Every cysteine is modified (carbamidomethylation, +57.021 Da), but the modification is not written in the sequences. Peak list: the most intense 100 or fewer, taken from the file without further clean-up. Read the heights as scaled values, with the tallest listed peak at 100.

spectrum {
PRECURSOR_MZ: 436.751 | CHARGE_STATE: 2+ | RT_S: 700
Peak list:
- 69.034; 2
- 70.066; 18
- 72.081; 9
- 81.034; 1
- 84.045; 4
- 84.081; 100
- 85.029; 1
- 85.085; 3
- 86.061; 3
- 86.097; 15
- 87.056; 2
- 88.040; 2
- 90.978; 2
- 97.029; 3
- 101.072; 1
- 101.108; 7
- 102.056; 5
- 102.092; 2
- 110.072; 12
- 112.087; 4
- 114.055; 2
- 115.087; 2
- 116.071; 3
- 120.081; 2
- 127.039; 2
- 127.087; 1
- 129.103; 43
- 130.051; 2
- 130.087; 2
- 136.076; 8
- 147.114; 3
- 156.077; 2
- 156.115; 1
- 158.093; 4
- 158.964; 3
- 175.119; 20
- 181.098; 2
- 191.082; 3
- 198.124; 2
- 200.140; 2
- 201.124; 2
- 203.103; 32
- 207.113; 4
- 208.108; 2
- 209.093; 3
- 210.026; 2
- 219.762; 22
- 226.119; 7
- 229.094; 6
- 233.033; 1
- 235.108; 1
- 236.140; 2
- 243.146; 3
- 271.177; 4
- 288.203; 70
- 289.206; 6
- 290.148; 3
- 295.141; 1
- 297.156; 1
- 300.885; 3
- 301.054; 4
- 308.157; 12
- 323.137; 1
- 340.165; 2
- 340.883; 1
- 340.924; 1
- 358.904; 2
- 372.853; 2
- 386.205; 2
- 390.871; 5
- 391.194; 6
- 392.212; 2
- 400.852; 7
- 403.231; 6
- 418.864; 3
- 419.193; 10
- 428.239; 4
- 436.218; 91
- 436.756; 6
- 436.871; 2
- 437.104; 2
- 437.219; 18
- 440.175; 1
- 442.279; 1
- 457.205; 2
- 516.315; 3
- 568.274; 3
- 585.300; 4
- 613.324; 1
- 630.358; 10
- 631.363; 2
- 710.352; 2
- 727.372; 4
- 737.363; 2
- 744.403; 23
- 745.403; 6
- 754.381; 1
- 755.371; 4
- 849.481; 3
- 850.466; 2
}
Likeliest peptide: KNNIDLR
Confidence: confident, 99%
PTMs: none; Elemental formula: C36H65N13O12; Bonds covered: 6 of 6; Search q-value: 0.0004; Species: Plasmodium falciparum; Residues whose order the peaks leave open: none
Fragment assignments: immonium K-NH3 at 84.081; immonium K-NH3 isotope at 85.085; immonium L/I at 86.097; immonium N at 87.056; immonium D at 88.040; a(1) at 101.108; immonium R-NH3 at 112.087; y(1)-NH3 at 158.093; y(1) at 175.119; b(2)-NH3 at 226.119; b(2) at 243.146; y(2)-NH3 at 271.177; y(2) at 288.203; y(2) isotope at 289.206; b(3)-NH3 at 340.165; y(3)-NH3 at 386.205; y(3) at 403.231; prec-NH3++ at 428.239; int NNID at 457.205; y(4) at 516.315; b(5)-NH3 at 568.274; b(5) at 585.300; y(5) at 630.358; y(5) isotope at 631.363; y(6)-NH3 at 727.372; y(6) at 744.403; y(6) isotope at 745.403

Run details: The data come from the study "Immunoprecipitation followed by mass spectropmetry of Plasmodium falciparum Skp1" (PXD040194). Sample organism: Plasmodium falciparum 3D7. Digestion protease: trypsin. The instrument was Q Exactive HF, and the fragmentation method was HCD.